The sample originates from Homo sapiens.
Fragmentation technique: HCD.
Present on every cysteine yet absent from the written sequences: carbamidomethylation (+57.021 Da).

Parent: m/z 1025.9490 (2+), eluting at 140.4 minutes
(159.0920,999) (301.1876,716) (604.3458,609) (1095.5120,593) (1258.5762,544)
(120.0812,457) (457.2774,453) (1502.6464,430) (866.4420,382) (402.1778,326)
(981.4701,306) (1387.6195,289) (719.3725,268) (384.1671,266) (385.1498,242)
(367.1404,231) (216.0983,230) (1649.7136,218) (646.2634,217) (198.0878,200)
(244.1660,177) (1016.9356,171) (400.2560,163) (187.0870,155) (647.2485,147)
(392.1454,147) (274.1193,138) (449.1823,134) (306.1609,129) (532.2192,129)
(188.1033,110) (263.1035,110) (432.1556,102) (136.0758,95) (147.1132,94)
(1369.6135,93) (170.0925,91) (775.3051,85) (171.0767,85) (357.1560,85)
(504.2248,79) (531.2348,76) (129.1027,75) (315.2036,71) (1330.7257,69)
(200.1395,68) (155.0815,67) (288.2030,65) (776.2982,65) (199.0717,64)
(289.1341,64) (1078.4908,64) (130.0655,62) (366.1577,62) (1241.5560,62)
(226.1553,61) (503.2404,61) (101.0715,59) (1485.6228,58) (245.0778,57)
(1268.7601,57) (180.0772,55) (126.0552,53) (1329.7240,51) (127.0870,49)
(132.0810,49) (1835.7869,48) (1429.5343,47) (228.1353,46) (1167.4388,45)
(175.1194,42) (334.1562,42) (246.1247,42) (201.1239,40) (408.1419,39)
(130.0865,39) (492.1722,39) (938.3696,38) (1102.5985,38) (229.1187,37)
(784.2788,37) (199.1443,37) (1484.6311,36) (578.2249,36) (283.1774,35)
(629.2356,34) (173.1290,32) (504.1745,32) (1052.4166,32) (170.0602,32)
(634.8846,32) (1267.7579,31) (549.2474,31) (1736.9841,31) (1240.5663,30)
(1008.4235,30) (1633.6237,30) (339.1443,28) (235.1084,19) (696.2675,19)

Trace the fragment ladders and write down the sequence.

A neutral mass of 2049.883 Da follows from the precursor at m/z 1025.9490 with charge 2+.

y ladder (C-terminus first), start = water + proton (19.018):
y1 147.1132: +128.0954 = K
y2 244.1660: +97.0528 = P
y3 301.1876: +57.0216 = G
y4 400.2560: +99.0684 = V
y5 457.2774: +57.0214 = G
y6 604.3458: +147.0684 = F
y7 719.3725: +115.0267 = D
y8 866.4420: +147.0695 = F
y9 981.4701: +115.0281 = D
y10 1095.5120: +114.0419 = N
y11 1258.5762: +163.0642 = Y
y12 1387.6195: +129.0433 = E
y13 1502.6464: +115.0269 = D
y14 1649.7136: +147.0672 = F
y15 1835.7869: +186.0733 = W
From the final y ion to the full peptide (MH+): 215.10 = tentatively N + T, or Q + S, order unknown

b ladder, read from the N-terminal end, beginning with a proton (1.007):
b2 216.0983: +215.0910 = tentatively N + T, or Q + S, order unknown
b3 402.1778: +186.0795 = W
b4 549.2474: +147.0696 = F

Combined: [215.0910]WFDEYNDFDFGVGPK. These steps give only the mass of each gap.

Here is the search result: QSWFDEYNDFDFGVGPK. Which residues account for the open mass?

The gap of 215.0910 is QS, calculated 215.091.
The whole peptide comes to 2049.874 Da, against 2049.883 measured.

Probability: 99%
Peak identities: {"a1": 101.0715, "Imm-F": 120.0812, "internal GP-CO": 127.0870, "y1-H2O": 129.1027, "y1-NH3": 130.0865, "Imm-Y": 136.0758, "y1": 147.1132, "internal GP": 155.0815, "Imm-W": 159.0920, "a2": 188.1033, "b2-H2O": 198.0878, "b2-NH3": 199.0717, "b2": 216.0983, "y2-H2O": 226.1553, "internal FD-CO": 235.1084, "y2": 244.1660, "internal DE": 245.0778, "internal SW-CO": 246.1247, "internal FD": 263.1035, "internal SW": 274.1193, "y3-H2O": 283.1774, "y3": 301.1876, "internal WF-CO": 306.1609, "internal WF": 334.1562, "b3-H2O": 384.1671, "b3-NH3": 385.1498, "internal FDE": 392.1454, "y4": 400.2560, "b3": 402.1778, "internal DEY": 408.1419, "internal WFD": 449.1823, "y5": 457.2774, "internal NDFD": 492.1722, "b4-H2O": 531.2348, "b4-NH3": 532.2192, "b4": 549.2474, "internal WFDE": 578.2249, "y6": 604.3458, "b5-H2O": 646.2634, "b5-NH3": 647.2485, "y7": 719.3725, "b6-H2O": 775.3051, "y8": 866.4420, "b7-H2O": 938.3696, "y9": 981.4701, "prec-H2O²⁺": 1016.9356, "b8-H2O": 1052.4166, "y10-NH3": 1078.4908, "y10": 1095.5120, "b9-H2O": 1167.4388, "y11-H2O": 1240.5663, "y11-NH3": 1241.5560, "y11": 1258.5762, "y12-H2O": 1369.6135, "y12": 1387.6195, "b11-H2O": 1429.5343, "y13-H2O": 1484.6311, "y13-NH3": 1485.6228, "y13": 1502.6464, "b13-H2O": 1633.6237, "y14": 1649.7136, "y15": 1835.7869}